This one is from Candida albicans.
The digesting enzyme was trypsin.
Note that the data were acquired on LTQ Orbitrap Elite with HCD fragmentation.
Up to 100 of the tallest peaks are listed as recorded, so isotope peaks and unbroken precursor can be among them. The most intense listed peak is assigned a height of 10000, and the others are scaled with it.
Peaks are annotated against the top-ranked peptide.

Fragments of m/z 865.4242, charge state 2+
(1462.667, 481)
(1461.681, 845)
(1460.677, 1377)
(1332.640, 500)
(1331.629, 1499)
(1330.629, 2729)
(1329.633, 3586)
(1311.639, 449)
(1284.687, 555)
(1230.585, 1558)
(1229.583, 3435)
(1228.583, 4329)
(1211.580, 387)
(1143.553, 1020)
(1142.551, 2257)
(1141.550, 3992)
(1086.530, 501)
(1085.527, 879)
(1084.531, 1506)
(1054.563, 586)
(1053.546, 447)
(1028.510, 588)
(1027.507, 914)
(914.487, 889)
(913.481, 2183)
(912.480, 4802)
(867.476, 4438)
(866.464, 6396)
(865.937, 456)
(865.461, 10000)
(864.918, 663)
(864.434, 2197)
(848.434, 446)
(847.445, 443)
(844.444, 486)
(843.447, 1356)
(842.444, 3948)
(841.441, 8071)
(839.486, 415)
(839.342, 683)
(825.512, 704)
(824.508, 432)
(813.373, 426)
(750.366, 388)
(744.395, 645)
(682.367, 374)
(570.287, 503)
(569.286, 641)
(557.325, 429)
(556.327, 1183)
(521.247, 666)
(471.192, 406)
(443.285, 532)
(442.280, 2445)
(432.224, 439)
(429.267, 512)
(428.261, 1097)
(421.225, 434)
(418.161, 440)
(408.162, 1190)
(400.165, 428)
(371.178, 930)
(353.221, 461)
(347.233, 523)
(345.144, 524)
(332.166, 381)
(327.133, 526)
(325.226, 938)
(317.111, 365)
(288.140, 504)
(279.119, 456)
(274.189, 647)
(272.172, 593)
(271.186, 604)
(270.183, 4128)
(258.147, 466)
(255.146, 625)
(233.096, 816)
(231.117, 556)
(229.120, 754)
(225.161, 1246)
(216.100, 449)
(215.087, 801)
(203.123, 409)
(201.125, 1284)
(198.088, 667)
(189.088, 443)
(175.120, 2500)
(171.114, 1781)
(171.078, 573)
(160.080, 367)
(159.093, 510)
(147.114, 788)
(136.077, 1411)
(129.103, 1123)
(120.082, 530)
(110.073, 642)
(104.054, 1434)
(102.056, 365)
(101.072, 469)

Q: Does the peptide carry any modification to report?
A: No, none to report.

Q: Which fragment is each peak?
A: immonium M 104.054 | internal TS-H2O 171.078 | b2 171.114 | y1 175.120 | internal TS 189.088 | internal VM-CO 203.123 | internal MT-H2O 215.087 | internal VM 231.117 | internal MT 233.096 | b3 270.183 | b3 iso1 271.186 | y2 274.189 | internal GVM 288.140 | internal SGGD 317.111 | internal VMT 332.166 | internal PGMN 400.165 | y4 442.280 | y4 iso1 443.285 | y5 556.327 | y5 iso1 557.325 | y7 744.395 | y8 841.441 | y8 iso1 842.444 | y8 iso2 843.447 | y8 iso3 844.444 | y9 912.480 | y9 iso1 913.481 | y9 iso2 914.487 | y10 1027.507 | y10 iso1 1028.510 | y11 1084.531 | y11 iso1 1085.527 | y11 iso2 1086.530 | y12 1141.550 | y12 iso1 1142.551 | y12 iso2 1143.553 | y13 1228.583 | y13 iso1 1229.583 | y13 iso2 1230.585 | y14 1329.633 | y14 iso1 1330.629 | y14 iso2 1331.629 | y14 iso3 1332.640 | y15 1460.677 | y15 iso1 1461.681

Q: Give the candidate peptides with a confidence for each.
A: {"IGVMTSGGDAPGMNPAVR": "99%"}

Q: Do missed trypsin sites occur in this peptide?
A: Zero missed sites.

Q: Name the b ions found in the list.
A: b2 and b3.

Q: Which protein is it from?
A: ATP-dependent 6-phosphofructokinase subunit alpha (PFK1, O94201), residues 230 to 247 (other genes whose proteins hold it: 1).